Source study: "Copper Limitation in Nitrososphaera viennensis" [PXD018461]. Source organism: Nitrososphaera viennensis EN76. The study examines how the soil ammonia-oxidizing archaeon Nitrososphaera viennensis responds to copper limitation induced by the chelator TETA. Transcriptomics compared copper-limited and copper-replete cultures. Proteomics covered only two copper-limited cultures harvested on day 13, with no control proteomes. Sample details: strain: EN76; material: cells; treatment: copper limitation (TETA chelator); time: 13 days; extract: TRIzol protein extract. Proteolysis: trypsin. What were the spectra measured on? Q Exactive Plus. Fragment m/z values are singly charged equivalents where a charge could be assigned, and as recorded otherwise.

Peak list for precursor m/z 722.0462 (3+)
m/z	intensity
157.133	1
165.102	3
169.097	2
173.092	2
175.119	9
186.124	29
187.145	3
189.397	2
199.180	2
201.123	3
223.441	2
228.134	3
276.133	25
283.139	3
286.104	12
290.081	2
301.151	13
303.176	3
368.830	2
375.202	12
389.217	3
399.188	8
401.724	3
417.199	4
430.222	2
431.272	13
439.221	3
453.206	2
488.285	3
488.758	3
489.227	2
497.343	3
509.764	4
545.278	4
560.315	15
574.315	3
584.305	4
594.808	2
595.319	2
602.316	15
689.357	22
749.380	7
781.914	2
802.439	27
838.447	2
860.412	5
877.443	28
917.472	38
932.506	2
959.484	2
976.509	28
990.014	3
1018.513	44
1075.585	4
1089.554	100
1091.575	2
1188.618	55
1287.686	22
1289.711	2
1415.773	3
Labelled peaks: y1 at 175.119, y2 at 303.176, y3 at 431.272, y4 at 560.315, y5 at 689.357, y6 at 802.439, y6^2+ at 401.724, y7 at 917.472, y8 at 1018.513, y8^2+ at 509.764, y9 at 1089.554, y9^2+ at 545.278, y10 at 1188.618, y10^2+ at 594.808, y11 at 1287.686, y12 at 1415.773, y13^2+ at 781.914, y14^2+ at 838.447, y16^2+ at 932.506, y17^2+ at 990.014, b2 at 186.124, b3 at 301.151, b5 at 489.227, b6 at 602.316, b7 at 749.380, b7^2+ at 375.202, b8 at 877.443, b8^2+ at 439.221, b9 at 976.509, b9^2+ at 488.758, b10 at 1075.585, b2-17 at 169.097, b3-18 at 283.139, b6-18 at 584.305, b8-17 at 860.412, b8-18^2+ at 430.222, b9-17 at 959.484, a6 at 574.315, internal AT at 173.092, internal QV at 228.134, internal FQ at 276.133, internal IFQ at 389.217, internal DSTI at 417.199, internal IFQV at 488.285
Peptide call: GKDSTIFQVVATDIEEKQR
Chance of being right: 99%
Monoisotopic mass: 2163.1172 Da; Bond coverage: 16 of 18; Protein match: Nascent polypeptide-associated complex protein (nac, A0A060HKS4); Location: 49-67; Organism: Nitrososphaera viennensis; Precursor neutral mass: 2163.117 Da; Order not fixed by the main ion series: G1-K2, S4-T5